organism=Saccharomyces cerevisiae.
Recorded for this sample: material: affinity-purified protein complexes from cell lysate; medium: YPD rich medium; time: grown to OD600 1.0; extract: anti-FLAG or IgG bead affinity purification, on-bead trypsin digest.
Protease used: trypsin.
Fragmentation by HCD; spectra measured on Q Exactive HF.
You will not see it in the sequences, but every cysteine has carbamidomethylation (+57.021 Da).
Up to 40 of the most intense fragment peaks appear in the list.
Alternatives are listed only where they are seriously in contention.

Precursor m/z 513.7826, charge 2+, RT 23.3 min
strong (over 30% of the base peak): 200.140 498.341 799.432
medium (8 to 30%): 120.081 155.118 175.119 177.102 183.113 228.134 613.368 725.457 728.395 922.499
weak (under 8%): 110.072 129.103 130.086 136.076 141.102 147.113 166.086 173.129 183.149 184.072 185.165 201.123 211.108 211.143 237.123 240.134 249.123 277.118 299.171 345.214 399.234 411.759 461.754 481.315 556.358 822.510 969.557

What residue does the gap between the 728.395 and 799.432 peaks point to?
The residue mass of alanine (A) is 71.037, which matches the gap of 71.037.

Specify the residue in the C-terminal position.
Arginine (R)

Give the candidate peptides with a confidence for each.
#1 NLADDPLLR (99%)

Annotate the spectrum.
y1+: 175.119
PL-CO internal: 183.149
a2+: 200.140
b2-NH3+: 211.108
PL internal: 211.143
b2+: 228.134
b3+: 299.171
y4-NH3+: 481.315
y4+: 498.341
y5+: 613.368
y6+: 728.395
y7+: 799.432

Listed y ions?
y1, y4, y5, y6 and y7.

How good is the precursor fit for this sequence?
+0.1 ppm, based on a calculated m/z of 513.7826.